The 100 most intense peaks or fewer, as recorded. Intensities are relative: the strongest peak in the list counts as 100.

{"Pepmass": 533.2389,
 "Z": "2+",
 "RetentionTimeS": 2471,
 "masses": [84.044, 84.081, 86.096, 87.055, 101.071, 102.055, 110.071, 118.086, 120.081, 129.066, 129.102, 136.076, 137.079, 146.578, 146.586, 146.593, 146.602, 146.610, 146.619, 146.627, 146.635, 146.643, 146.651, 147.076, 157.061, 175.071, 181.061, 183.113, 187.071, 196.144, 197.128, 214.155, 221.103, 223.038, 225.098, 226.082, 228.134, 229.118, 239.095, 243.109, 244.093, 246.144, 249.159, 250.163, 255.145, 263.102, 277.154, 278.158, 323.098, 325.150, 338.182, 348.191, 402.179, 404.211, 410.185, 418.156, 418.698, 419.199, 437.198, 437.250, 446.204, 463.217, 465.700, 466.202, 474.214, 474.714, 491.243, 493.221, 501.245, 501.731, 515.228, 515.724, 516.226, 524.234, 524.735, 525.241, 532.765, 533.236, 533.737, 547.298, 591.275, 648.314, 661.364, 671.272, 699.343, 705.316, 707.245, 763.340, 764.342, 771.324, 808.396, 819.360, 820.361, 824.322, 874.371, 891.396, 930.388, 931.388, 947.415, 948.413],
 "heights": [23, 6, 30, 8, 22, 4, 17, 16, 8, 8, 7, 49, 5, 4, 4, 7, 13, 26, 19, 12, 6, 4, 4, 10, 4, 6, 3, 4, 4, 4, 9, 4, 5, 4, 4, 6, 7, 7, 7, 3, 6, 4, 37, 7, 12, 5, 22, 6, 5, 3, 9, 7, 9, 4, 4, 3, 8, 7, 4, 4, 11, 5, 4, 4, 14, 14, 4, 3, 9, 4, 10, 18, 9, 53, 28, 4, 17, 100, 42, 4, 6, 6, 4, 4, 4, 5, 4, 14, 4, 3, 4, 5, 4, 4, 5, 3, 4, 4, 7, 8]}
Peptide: SSQDFVM[Oxidation]HV
Chance of being right: 99%
Other candidates: n/a
Modifications: oxidation on M7
Calculated monoisotopic mass: 1064.4597 Da
Matched intensity: 43%
Bonds covered: 7 of 8
Protein: DmX-like protein 1 (DMXL1, Q9Y485)
Residues: 1070-1078
Observed mass: 1064.463 Da
Order taken from the database: none
What each peak is: y1+ (118.086); y2+ (255.145); y3+ (402.179); y4+ (501.245); y5+ (648.314); y6+ (763.340); y7+ (891.396); y7++ (446.204); b2+ (175.071); b4+ (418.156); y3-CH4SO+ (338.182); y4-CH4SO+ (437.250); y6-CH4SO+ (699.343); y7-NH3+ (874.371); y7-H2O++ (437.198); b2-H2O+ (157.061); b8-H2O+ (930.388); a2+ (147.076); parent-H2O++ (524.234); parent++ (533.236); imm(Q-NH3) (84.044); imm(Q) (101.071); imm(H) (110.071); imm(F) (120.081); parent-H2O++ iso1 (524.735); parent-H2O++ iso2 (525.241); parent++ iso1 (533.737); y6+ iso1 (764.342); b8-H2O+ iso1 (931.388)
Likely interfering peptide: YLADQNNQV (2+, m/z 532.75): y2+ (246.144); b2+ (277.154); b3+ (348.191); b4+ (463.217); b5+ (591.275); b6+ (705.316); b7+ (819.360); b8+ (947.415)

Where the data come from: Source species: Homo sapiens. Conditions of this sample: run type: fraction series; strain: SK-N-MC expressing HLA-A*02:01; material: cells; health: Ewing sarcoma; treatment: interferon gamma; dose: 100 IU/mL; time: 24 h; extract: HLA class I peptides (bb7.2 immunoprecipitation); fraction: 10. Was there a digestion step? No, the peptides were measured without protease treatment. The mass spectrometer used was Orbitrap Fusion, with HCD as the fragmentation method.